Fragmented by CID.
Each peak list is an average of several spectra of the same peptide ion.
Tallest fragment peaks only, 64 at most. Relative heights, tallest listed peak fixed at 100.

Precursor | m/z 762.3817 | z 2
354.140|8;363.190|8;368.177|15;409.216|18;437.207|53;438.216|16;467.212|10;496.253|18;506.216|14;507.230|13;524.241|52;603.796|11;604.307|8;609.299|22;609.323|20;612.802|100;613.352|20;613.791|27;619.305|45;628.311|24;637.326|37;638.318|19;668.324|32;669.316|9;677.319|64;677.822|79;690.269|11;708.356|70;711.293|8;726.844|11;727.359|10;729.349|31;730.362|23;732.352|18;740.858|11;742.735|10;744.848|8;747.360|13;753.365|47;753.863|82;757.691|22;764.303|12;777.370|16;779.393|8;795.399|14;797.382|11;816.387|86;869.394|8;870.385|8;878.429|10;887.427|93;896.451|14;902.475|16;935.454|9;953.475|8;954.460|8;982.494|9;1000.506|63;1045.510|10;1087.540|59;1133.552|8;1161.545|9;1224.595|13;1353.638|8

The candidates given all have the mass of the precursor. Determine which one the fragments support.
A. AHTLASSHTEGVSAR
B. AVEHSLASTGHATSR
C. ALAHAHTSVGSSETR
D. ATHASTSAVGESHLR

Candidate B: AVEHSLASTGHATSR.

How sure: confident, 99%
Interpreted peaks:
354.14,int(EHS)
363.19,y3+
409.22,a4+
437.21,b4+
438.22,b4+ isotope
496.25,a5+
524.24,b5+
603.80,y12-H2O++
604.31,y12-H2O++ isotope
609.32,a6+
612.80,y12++
619.31,b6-H2O+
628.31,y6+
637.33,b6+
638.32,b6+ isotope
668.32,y13-H2O++
677.32,y13++
677.82,y13++ isotope
708.36,b7+
726.84,y14++
729.35,y7+
730.36,y7+ isotope
753.37,precursor-H2O++
753.86,precursor-NH3++
777.37,b8-H2O+
795.40,b8+
816.39,y8+
869.39,y9-H2O+
870.39,y9-NH3+
878.43,b9-H2O+
887.43,y9+
896.45,b9+
935.45,b10-H2O+
953.48,b10+
982.49,y10-H2O+
1000.51,y10+
1087.54,y11+
1133.55,a12+
1161.55,b12+
1224.60,y12+
1353.64,y13+